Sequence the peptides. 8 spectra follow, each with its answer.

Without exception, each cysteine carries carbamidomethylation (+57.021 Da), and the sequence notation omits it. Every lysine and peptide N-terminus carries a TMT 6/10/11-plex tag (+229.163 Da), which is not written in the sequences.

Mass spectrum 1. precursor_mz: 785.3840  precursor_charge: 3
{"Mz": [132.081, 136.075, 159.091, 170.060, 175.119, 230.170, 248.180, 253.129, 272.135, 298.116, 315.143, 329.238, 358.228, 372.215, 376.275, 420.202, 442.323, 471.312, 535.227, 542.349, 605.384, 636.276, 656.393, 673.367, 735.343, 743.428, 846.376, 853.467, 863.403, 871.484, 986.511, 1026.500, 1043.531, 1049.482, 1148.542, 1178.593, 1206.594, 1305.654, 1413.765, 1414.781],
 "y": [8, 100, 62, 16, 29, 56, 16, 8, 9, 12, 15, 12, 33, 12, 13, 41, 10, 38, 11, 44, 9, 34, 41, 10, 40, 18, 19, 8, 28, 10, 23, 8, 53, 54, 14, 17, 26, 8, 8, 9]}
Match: QIANSQDGYVWQVTDMNR
Probability correct: 99%
Molecular formula: C98[13C]4H157N28[15N]O33S; Measured neutral mass: 2353.130 Da; Order taken from the database: M16-N17
Peak assignments:
y1 +R	175.12
y3 +MN	420.20
y4 +D	535.23
y5 +T	636.28
y6 +V	735.34
y7 +Q	863.40
y8 +W	1049.48
y9 +V	1148.54
b1 +Q	358.23
b2 +I	471.31
b3 +A	542.35
b4 +N	656.39
b5 +S	743.43
b6 +Q	871.48
b7 +D	986.51
b8 +G	1043.53
b9 +Y	1206.59
b10 +V	1305.65
y2-NH3	272.14
y7-NH3	846.38
b6-H2O	853.47
b8-NH3	1026.50
a9	1178.59
internal WQ	315.14
Imm-Y	136.08
Imm-W	159.09
cleaved tag	230.17

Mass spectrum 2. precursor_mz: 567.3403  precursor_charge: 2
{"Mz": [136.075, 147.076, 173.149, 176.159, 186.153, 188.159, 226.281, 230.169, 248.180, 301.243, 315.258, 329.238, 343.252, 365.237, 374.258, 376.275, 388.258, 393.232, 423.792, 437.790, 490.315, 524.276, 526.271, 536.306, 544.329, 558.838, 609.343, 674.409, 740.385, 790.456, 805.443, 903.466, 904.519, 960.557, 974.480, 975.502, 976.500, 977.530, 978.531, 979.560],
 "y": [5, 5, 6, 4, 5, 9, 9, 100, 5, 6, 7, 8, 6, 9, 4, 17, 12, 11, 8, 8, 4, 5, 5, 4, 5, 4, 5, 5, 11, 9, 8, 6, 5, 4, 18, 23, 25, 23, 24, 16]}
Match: VMGSGPK
Probability correct: 90%
Molecular formula: C44[13C]8H90N10[15N]2O13S; Measured neutral mass: 1132.666 Da; Order taken from the database: G3-P6
Peak assignments:
y1 +K	376.28
y5	674.41
y6 +M	805.44
b1 +V	329.24
b6-H2O	740.39
a1	301.24
precursor-NH3^2	558.84
cleaved tag	230.17

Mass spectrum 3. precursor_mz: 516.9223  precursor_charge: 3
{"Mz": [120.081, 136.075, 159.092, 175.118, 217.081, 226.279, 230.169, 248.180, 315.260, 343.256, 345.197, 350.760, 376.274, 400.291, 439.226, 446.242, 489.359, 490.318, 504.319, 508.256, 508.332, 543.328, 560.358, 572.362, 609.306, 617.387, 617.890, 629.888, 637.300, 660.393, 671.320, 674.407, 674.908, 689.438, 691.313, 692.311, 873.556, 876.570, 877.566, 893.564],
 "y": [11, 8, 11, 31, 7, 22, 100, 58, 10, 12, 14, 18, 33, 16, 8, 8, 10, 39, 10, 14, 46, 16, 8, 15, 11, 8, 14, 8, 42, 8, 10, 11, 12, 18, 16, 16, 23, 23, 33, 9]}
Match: DYELQTMTYR
Probability correct: 98%
Molecular formula: C65[13C]4H106N15[15N]O22S; Measured neutral mass: 1547.745 Da; Order taken from the database: L4-Q5, T6-M7, T8-Y9
Peak assignments:
y1 +R	175.12
y3 +TY	439.23
y5 +TM	671.32
b1 +D	345.20
b2 +Y	508.26
b3 +E	637.30
a3	609.31
Imm-Y	136.08
cleaved tag	230.17

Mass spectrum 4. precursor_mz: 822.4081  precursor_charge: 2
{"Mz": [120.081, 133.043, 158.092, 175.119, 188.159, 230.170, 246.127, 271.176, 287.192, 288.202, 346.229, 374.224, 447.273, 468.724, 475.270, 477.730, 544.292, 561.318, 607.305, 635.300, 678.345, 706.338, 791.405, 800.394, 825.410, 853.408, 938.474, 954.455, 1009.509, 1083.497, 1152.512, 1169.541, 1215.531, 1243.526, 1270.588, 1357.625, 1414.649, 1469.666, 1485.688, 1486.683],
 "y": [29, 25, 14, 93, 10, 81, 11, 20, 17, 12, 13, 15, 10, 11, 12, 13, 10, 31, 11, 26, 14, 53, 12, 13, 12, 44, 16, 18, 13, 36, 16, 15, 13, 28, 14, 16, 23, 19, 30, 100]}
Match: GSTCAFTECILR
Probability correct: 99%
Molecular formula: C66[13C]4H115N18[15N]O22S2; Measured neutral mass: 1642.802 Da; Order taken from the database: none
Peak assignments:
y1 +R	175.12
y2 +L	288.20
y4 +CI	561.32
y6 +TE	791.41
y7 +F	938.47
y8 +A	1009.51
y9 +C	1169.54
y10 +T	1270.59
y11 +S	1357.63
b1 +G	287.19
b2 +S	374.22
b3 +T	475.27
b4 +C	635.30
b5 +A	706.34
b6 +F	853.41
b7 +T	954.46
b8 +E	1083.50
b9 +C	1243.53
y1-NH3	158.09
y2-NH3	271.18
y4-NH3	544.29
y9-NH3	1152.51
a2	346.23
a3	447.27
a4	607.31
a5	678.35
a6	825.41
a9	1215.53
Imm-F	120.08
Imm-C(cam)	133.04
cleaved tag	230.17

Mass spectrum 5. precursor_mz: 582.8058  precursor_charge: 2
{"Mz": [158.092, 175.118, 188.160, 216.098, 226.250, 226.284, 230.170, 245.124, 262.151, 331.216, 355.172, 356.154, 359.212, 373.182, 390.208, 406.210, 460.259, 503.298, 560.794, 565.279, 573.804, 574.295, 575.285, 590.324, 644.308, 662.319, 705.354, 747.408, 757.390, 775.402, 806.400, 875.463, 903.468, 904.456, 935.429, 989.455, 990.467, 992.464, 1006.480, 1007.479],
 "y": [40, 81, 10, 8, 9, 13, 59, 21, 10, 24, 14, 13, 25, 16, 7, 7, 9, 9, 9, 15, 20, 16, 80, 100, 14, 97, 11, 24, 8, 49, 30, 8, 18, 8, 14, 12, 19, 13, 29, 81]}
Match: ETDSIQSR
Probability correct: 99%
Molecular formula: C44[13C]4H82N13[15N]O19; Measured neutral mass: 1163.597 Da; Order taken from the database: none
Peak assignments:
y1 +R	175.12
y2 +S	262.15
y3 +Q	390.21
y4 +I	503.30
y5 +S	590.32
y6 +D	705.35
y7 +T	806.40
b1 +E	359.21
b2 +T	460.26
b3 +D	575.29
b4 +S	662.32
b5 +I	775.40
b6 +Q	903.47
y1-NH3	158.09
y2-NH3	245.12
y3-NH3	373.18
b4-H2O	644.31
b5-H2O	757.39
a1	331.22
a5	747.41
a6	875.46
precursor-H2O^2	573.80
precursor-NH3^2	574.30
internal QS	216.10
cleaved tag	230.17

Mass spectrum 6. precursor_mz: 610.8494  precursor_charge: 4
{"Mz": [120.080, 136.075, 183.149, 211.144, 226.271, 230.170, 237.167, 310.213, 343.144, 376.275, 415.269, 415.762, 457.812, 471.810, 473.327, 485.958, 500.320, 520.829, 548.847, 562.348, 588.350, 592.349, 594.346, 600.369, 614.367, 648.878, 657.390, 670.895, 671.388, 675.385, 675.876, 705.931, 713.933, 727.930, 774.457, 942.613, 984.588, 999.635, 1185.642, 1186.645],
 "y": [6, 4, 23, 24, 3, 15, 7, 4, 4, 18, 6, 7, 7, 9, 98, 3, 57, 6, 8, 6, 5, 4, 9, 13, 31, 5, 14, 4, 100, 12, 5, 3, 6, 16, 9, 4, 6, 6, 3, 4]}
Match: EKNPLM[Oxidation]YLTGVQTDK
Probability correct: 90%
Molecular formula: C100[13C]12H185N22[15N]3O32S; Measured neutral mass: 2439.368 Da; Order taken from the database: E1-N3, P4-L5, L8-Q12, T13-D14
Peak assignments:
y1 +K	376.28
y3 +TD	592.35
b3^2 +EKN	415.76
b5^2 +PL	520.83
b6^2 +M[Oxidation]	594.35
b7^2 +Y	675.88
Imm-Y	136.08
cleaved tag	230.17

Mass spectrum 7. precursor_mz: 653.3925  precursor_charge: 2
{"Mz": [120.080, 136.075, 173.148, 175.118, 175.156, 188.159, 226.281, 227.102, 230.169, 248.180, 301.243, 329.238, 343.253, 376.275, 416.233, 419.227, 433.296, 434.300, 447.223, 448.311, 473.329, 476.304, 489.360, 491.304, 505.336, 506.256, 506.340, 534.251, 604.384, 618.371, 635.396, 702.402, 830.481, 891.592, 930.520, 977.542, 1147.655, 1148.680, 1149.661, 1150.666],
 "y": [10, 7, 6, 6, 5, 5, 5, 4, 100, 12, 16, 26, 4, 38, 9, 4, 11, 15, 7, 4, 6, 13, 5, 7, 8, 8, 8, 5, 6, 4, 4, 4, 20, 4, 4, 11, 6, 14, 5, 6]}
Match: VFPEIDK
Probability correct: 99%
Molecular formula: C56[13C]8H102N10[15N]2O16; Measured neutral mass: 1304.770 Da; Order taken from the database: P3-E4
Peak assignments:
y1 +K	376.28
y2 +D	491.30
y3 +I	604.38
y5 +PE	830.48
y6 +F	977.54
b1 +V	329.24
b2 +F	476.30
b4 +PE	702.40
b6 +ID	930.52
a1	301.24
a2	448.31
Imm-F	120.08
cleaved tag	230.17

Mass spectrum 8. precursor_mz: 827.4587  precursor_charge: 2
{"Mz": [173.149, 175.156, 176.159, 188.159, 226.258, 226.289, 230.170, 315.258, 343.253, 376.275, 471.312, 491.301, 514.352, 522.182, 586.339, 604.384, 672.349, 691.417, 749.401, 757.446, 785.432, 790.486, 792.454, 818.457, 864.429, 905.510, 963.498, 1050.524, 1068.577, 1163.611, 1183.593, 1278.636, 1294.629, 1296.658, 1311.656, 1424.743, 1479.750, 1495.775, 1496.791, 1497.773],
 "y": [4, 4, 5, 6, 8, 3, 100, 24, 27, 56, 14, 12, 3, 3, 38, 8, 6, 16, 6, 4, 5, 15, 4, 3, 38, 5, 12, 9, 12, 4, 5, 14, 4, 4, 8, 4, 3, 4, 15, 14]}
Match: IQDYDVSLDK
Probability correct: 99%
Molecular formula: C68[13C]8H122N14[15N]2O24; Measured neutral mass: 1652.903 Da; Order taken from the database: none
Peak assignments:
y1 +K	376.28
y2 +D	491.30
y3 +L	604.38
y4 +S	691.42
y5 +V	790.49
y6 +D	905.51
y7 +Y	1068.58
y8 +D	1183.59
y9 +Q	1311.66
b1 +I	343.25
b2 +Q	471.31
b3 +D	586.34
b4 +Y	749.40
b5 +D	864.43
b6 +V	963.50
b7 +S	1050.52
b8 +L	1163.61
b9 +D	1278.64
y9-NH3	1294.63
a1	315.26
precursor-H2O^2	818.46
internal QDYD	522.18
cleaved tag	230.17

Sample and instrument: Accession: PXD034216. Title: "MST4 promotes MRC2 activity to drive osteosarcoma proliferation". The sample originates from Homo sapiens. Sample details: strain: SaOS-2; material: osteosarcoma cells; tmt mix: MST4 overexpression and empty vector control, three replicates each. Proteins were subjected to digestion with trypsin. MS/MS on Orbitrap Fusion, fragmentation by HCD.